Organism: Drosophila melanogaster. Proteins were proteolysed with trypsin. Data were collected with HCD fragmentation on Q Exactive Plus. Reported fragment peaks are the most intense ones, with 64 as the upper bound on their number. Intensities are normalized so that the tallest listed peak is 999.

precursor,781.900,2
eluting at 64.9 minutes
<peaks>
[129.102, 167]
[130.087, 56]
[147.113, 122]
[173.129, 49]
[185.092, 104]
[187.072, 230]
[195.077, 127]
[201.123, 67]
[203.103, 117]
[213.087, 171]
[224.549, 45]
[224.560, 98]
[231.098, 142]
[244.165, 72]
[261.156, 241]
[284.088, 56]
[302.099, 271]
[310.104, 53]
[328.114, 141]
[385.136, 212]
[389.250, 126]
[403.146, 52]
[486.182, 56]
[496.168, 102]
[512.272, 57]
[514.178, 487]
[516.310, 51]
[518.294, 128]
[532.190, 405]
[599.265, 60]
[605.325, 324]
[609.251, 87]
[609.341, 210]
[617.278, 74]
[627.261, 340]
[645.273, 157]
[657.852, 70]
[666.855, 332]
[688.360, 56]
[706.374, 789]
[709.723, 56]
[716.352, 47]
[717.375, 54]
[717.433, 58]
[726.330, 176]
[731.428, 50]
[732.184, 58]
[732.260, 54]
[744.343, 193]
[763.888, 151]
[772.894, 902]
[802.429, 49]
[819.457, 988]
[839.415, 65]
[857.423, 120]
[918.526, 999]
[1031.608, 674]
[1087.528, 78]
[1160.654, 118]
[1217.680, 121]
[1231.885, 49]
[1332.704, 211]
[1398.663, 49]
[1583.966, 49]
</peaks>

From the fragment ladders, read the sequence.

A precursor at m/z 781.900 with charge 2+ means a neutral mass of 1561.785 Da.

y ions in order from the C-terminus, measured from water plus a proton (19.018):
y1 147.113: +128.095 = K
y2 261.156: +114.043 = N
y3 389.250: +128.094 = K
y4 518.294: +129.044 = E
y5 605.325: +87.031 = S
y6 706.374: +101.049 = T
y7 819.457: +113.083 = L/I
y8 918.526: +99.069 = V
y9 1031.608: +113.082 = L/I
y10 1160.654: +129.046 = E
y11 1217.680: +57.026 = G
y12 1332.704: +115.024 = D
Spacing between the final y ion and MH+: 230.09 = a gap (could be E + T, in either order)

b ions, from the N-terminus, starting at a proton (1.007):
b2 231.098: +230.091 = a gap (could be E + T, or M + V, in either order)
b4 403.146: +172.048 = a gap (could be D + G, in either order)
b5 532.190: +129.044 = E
b6 645.273: +113.083 = L/I
b7 744.343: +99.070 = V
b8 857.423: +113.080 = L/I

These steps get as far as [gap 230.091]DGELVLTSEKNK, leaving the gaps open. L is written for L/I.

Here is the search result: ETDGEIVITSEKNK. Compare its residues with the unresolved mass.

230.091 Da is ET, whose residues add up to 230.090.
The whole peptide comes to 1561.784 Da, against 1561.785 measured.

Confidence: 0.99
Annotation: 129.102 y1-H2O | 130.087 y1-NH3 | 147.113 y1 | 187.072 internal-GE | 203.103 a2 | 213.087 b2-H2O | 231.098 b2 | 261.156 y2 | 284.088 internal-DGE-H2O | 302.099 internal-DGE | 328.114 b3-H2O | 385.136 b4-H2O | 389.250 y3 | 403.146 b4 | 514.178 b5-H2O | 516.310 y9^2+ | 518.294 y4 | 532.190 b5 | 605.325 y5 | 609.341 y11^2+ | 617.278 a6 | 627.261 b6-H2O | 645.273 b6 | 657.852 y12-H2O^2+ | 666.855 y12^2+ | 688.360 y6-H2O | 706.374 y6 | 717.375 y13^2+ | 726.330 b7-H2O | 744.343 b7 | 772.894 precursor-H2O^2+ | 802.429 y7-NH3 | 819.457 y7 | 839.415 b8-H2O | 857.423 b8 | 918.526 y8 | 1031.608 y9 | 1160.654 y10 | 1217.680 y11 | 1332.704 y12